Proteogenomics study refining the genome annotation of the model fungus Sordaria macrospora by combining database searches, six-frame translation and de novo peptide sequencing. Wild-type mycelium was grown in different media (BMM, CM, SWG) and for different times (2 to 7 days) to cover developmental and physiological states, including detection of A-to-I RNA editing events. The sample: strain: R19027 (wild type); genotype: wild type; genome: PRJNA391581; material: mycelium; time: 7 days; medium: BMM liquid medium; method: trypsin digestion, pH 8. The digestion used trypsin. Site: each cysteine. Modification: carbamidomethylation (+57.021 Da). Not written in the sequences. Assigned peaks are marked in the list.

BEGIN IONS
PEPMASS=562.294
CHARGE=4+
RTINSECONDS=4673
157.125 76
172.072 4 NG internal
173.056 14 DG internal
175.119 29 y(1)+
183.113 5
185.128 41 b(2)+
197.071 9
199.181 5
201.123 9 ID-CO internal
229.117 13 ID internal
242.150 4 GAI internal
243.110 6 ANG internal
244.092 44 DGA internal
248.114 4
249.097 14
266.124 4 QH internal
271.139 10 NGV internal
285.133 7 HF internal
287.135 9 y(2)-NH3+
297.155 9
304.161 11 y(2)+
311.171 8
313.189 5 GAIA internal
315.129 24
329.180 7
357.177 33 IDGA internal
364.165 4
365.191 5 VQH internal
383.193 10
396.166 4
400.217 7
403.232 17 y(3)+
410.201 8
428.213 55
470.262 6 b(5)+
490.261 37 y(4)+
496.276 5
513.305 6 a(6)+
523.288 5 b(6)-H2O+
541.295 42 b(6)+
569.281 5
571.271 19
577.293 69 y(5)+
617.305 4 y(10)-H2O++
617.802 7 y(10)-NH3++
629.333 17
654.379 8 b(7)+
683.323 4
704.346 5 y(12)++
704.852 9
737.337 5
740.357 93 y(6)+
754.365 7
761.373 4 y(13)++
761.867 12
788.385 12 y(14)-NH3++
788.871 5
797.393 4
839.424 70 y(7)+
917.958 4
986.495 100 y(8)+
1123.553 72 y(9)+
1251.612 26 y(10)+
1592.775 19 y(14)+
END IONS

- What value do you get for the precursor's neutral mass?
  Applying (m/z − 1.00728) × 4 yields 2245.147 Da.

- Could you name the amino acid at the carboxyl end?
  Arginine, i.e. R.

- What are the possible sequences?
  ALIDGAIANGVQHFVYSSVER [99%]

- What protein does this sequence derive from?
  NmrA-like domain-containing protein (SMACR_07756, A0A8S8ZQV8), residues 119 to 139.